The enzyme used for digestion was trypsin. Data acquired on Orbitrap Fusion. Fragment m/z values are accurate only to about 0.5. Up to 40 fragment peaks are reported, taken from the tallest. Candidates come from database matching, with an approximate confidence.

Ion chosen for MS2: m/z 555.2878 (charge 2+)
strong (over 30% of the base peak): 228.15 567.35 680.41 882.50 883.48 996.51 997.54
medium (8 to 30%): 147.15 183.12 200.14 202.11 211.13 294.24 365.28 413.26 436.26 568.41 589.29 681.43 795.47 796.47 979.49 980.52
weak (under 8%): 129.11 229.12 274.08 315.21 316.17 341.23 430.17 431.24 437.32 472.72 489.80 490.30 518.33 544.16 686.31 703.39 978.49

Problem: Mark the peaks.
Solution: {"y1": 147.15, "y2": 294.24, "y3": 365.28, "y4": 436.26, "y5": 567.35, "y6": 680.41, "y7": 795.47, "y8": 882.50, "y9": 996.51, "b2": 228.15, "b3": 315.21, "b4": 430.17, "y1-H2O": 129.11, "y9-H2O": 978.49, "y9-NH3": 979.49, "y9-H2O²⁺": 489.80, "b2-NH3": 211.13, "b4-NH3": 413.26, "a2": 200.14, "y4+i": 437.32, "y5+i": 568.41, "y6+i": 681.43, "y7+i": 796.47, "y8+i": 883.48, "y9-NH3+i": 980.52, "y9+i": 997.54}

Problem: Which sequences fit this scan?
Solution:
- INSDIMAAFK: 0.99

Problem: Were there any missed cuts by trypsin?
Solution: It has none.

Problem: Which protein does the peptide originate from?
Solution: Small ribosomal subunit protein eS1 (rps3ae, A9A4V4), residues 166 to 175.